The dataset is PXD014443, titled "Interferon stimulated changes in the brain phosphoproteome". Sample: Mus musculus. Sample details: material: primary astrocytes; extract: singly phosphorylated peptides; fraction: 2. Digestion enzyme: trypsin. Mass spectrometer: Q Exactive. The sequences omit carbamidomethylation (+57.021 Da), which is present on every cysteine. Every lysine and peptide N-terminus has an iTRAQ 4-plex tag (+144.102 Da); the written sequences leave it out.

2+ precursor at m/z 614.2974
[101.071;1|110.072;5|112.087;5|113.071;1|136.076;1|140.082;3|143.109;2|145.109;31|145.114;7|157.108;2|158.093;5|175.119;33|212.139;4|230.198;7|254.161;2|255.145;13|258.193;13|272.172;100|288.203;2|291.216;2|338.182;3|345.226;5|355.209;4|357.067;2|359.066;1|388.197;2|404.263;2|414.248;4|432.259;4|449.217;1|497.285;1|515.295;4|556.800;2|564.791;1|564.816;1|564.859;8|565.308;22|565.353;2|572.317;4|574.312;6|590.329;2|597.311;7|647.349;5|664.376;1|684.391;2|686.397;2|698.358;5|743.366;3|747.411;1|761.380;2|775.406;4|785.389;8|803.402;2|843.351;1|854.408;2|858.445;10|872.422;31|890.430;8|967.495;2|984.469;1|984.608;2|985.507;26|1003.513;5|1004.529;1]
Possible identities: {"LSSTGGQT[+79.9663]PR": 0.99}
PTMs: phosphorylation on T8 | Calculated monoisotopic mass: 1226.5778 Da | Intensity explained: 74% | Cleavages seen: 8 of 9 | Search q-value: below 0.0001 | From protein: Protein IWS1 homolog (Iws1, Q8C1D8) | Location: 665-674 | Measured neutral mass: 1226.580 Da | Residues the ladder does not order: T4-G5
Matched peaks: 175.119: y1 | 272.172: y2 | 258.193: b1 | 345.226: b2 | 432.259: b3 | 590.329: b5 | 647.349: b6 | 775.406: b7 | 157.108: y1-18 | 158.093: y1-17 | 254.161: y2-18 | 255.145: y2-17 | 355.209: y3-98 | 597.311: y6-98 | 698.358: y7-98 | 785.389: y8-98 | 872.422: y9-98 | 414.248: b3-18 | 515.295: b4-18 | 572.317: b5-18 | 858.445: b8-98 | 230.198: a1 | 404.263: a3 | 747.411: a7 | 565.308: prec-98(2+) | 101.071: imm. Q | 112.087: imm. R-17 | 145.109: tag ion